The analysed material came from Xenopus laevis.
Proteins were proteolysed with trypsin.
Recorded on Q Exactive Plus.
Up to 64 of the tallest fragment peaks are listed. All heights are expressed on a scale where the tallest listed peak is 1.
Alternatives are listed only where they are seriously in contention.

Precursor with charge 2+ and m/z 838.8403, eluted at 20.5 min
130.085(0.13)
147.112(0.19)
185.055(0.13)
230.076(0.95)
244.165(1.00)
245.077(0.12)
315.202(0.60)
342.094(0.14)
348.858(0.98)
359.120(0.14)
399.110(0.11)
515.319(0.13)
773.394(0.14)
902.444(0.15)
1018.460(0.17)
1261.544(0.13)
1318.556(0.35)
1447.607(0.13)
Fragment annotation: 147.112 is y_1, 244.165 is y_2, 315.202 is y_3, 515.319 is y_5, 773.394 is y_7, 902.444 is y_8, 1261.544 is y_11, 1318.556 is y_12, 1447.607 is y_13, 230.076 is b_2, 359.120 is b_3, 130.085 is y_1-NH3, 342.094 is b_3-NH3, 399.110 is b_4-NH3, 245.077 is internal DE
Call: DNEGDEDEEETVAPK, 99%
Mods: none
Molecular formula: C66H101N17O34
Explained intensity: 77%
Backbone bonds with an ion: 9 of 14
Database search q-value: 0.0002
Taxon: Xenopus laevis